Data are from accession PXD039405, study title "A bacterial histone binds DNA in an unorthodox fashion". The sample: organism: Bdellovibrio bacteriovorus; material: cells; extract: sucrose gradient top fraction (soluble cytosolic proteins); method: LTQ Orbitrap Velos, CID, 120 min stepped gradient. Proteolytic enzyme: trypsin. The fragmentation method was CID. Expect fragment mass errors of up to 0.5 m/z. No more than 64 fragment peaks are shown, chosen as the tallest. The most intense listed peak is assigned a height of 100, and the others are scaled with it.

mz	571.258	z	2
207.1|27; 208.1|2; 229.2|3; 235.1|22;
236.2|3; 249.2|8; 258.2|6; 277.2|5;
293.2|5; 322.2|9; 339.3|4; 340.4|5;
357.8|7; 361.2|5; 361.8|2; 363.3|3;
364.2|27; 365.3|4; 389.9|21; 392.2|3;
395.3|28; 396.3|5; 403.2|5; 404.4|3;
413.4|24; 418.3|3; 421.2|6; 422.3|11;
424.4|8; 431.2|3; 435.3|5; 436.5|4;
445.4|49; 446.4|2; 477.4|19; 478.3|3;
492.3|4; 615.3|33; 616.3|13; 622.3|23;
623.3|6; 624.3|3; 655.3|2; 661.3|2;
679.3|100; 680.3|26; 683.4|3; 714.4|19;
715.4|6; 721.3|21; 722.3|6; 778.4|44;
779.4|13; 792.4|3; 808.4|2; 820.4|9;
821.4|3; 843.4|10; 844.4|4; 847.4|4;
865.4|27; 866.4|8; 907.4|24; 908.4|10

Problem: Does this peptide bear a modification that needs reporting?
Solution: The answer is yes: oxidation on M8.

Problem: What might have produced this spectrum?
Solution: AYEVGYHM[+15.9949]R - 99%

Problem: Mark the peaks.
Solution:
- y2 +M[+15.9949]R, 322.2
- y4 +YH, 622.3
- y5 +G, 679.3
- y6 +V, 778.4
- y6^2, 389.9
- y7 +E, 907.4
- b2 +AY, 235.1
- b3 +E, 364.2
- b6 +VGY, 683.4
- b7 +H, 820.4
- y5-18, 661.3
- y7-18^2, 445.4
- a2, 207.1
- a5, 492.3
- a6, 655.3
- b3 isotope, 365.3
- y4 isotope, 623.3
- y5 isotope, 680.3
- y6 isotope, 779.4
- b7 isotope, 821.4
- y7 isotope, 908.4

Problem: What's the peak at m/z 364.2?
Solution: Peak m/z 364.2 -> b3: the first 3 residues (AYE), charge 1+.

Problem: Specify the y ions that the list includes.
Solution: y2, y4, y5, y6 and y7.